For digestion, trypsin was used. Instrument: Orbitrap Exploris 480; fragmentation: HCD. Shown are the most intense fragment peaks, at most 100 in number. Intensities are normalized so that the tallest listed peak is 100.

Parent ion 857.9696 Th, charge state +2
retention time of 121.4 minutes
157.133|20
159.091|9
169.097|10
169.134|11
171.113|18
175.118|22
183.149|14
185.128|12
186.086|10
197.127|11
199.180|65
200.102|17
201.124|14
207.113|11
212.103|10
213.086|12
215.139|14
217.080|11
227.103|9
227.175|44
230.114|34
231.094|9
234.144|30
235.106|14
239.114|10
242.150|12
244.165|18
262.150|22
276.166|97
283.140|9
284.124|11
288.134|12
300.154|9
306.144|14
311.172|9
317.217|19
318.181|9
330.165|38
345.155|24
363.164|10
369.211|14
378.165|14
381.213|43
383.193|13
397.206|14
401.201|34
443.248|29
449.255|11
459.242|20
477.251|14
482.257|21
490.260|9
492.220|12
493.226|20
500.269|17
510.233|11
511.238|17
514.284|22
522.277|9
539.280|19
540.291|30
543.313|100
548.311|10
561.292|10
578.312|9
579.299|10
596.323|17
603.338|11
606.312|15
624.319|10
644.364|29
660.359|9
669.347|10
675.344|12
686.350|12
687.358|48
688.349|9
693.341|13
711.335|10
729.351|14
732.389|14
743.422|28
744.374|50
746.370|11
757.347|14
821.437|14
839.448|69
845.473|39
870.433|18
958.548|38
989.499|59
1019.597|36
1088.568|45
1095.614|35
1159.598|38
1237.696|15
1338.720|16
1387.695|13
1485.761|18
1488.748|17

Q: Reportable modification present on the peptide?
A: No.

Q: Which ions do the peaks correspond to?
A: 317.217 [y(3)]; 543.313 [y(5)]; 644.364 [y(6)]; 743.422 [y(7)]; 989.499 [y(9)]; 1088.568 [y(10)]; 1159.598 [y(11)]; 1387.695 [y(13)]; 1488.748 [y(14)]; 227.175 [b(2)]; 443.248 [b(4)]; 199.180 [a(2)]; 284.124 [int. PEG]; 300.154 [int. DLA]; 330.165 [int. ITD]; 397.206 [int. PEGL]; 401.201 [int. TDLA]

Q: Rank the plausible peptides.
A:
1. IITDLAVMDVTPEGLK: 99%
Further peaks fit a co-eluting peptide: TQFGWHIIELVDTR [z=2] - 175.118 [y(1)]; 230.114 [b(2)]; 276.166 [y(2)]; 490.260 [y(4)]; 732.389 [y(6)]; 845.473 [y(7)]; 958.548 [y(8)]; 1095.614 [y(9)]; 1338.720 [y(11)]